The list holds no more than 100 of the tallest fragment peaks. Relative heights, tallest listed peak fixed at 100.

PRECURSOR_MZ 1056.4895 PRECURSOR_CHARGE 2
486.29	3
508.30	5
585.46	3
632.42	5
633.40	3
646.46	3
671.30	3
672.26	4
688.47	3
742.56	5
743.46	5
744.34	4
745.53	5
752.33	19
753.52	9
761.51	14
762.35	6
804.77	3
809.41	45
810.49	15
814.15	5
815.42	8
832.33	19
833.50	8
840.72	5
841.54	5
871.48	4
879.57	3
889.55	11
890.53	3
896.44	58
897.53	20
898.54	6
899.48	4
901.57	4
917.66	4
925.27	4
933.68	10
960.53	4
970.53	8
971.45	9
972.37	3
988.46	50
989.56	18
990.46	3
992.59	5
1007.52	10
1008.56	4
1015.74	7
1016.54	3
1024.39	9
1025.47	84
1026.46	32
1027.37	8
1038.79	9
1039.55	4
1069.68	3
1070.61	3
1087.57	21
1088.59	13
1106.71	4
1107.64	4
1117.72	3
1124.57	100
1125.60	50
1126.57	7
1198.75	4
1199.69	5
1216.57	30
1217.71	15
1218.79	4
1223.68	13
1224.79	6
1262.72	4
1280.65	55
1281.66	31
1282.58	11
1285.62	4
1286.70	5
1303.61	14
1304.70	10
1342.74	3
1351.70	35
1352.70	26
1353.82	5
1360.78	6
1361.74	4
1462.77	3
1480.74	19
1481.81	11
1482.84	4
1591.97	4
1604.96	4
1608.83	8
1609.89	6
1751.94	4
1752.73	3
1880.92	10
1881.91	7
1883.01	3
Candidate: FVADAQEAGVVESGPM(ox)FEGR, 99%
Modifications: oxidation on M16; Chemical formula: C91H138N24O32S; Monoisotopic mass: 2110.9630 Da; Bond coverage: 14 of 19
Peak identities: {"486.29": "b5-H2O+", "508.30": "y4+", "632.42": "b6+", "743.46": "b7-H2O+", "752.33": "y6+", "753.52": "y6+ iso1", "761.51": "b7+", "762.35": "b7+ iso1", "809.41": "y7+", "810.49": "y7+ iso1", "815.42": "b8-NH3+", "832.33": "b8+", "833.50": "b8+ iso1", "871.48": "b9-H2O+", "889.55": "b9+", "890.53": "b9+ iso1", "896.44": "y8+", "897.53": "y8+ iso1", "933.68": "y18++", "960.53": "a10+", "970.53": "b10-H2O+", "971.45": "b10-NH3+", "972.37": "b10-NH3+ iso1", "988.46": "b10+", "989.56": "b10+ iso1", "1007.52": "y9-H2O+", "1008.56": "y9-H2O+ iso1", "1025.47": "y9+", "1026.46": "y9+ iso1", "1069.68": "b11-H2O+", "1087.57": "b11+", "1088.59": "b11+ iso1", "1124.57": "y10+", "1125.60": "y10+ iso1", "1198.75": "b12-H2O+", "1199.69": "b12-NH3+", "1216.57": "b12+", "1217.71": "b12+ iso1", "1223.68": "y11+", "1224.79": "y11+ iso1", "1262.72": "y12-H2O+", "1280.65": "y12+", "1281.66": "y12+ iso1", "1285.62": "b13-H2O+", "1286.70": "b13-NH3+", "1303.61": "b13+", "1304.70": "b13+ iso1", "1342.74": "b14-H2O+", "1351.70": "y13+", "1352.70": "y13+ iso1", "1360.78": "b14+", "1361.74": "b14+ iso1", "1462.77": "y14-H2O+", "1480.74": "y14+", "1481.81": "y14+ iso1", "1608.83": "y15+", "1609.89": "y15+ iso1", "1751.94": "b17+", "1880.92": "b18+", "1881.91": "b18+ iso1"}

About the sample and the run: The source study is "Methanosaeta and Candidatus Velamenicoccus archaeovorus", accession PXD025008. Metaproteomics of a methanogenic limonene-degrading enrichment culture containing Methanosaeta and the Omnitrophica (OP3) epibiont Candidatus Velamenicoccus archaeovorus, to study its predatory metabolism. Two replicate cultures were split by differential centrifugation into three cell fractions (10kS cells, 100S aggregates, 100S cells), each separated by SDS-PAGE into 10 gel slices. Sample conditions: run type: fraction series; organism: Methanosaeta and Candidatus Velamenicoccus archaeovorus (enrichment culture); material: cells; medium: methanogenic medium with limonene as carbon source; fraction: gel slice 10. Protease used: trypsin. The peptide ions were fragmented by CID; the mass spectrometer was LTQ Orbitrap Velos. Fragment m/z values are accurate only to about 0.5.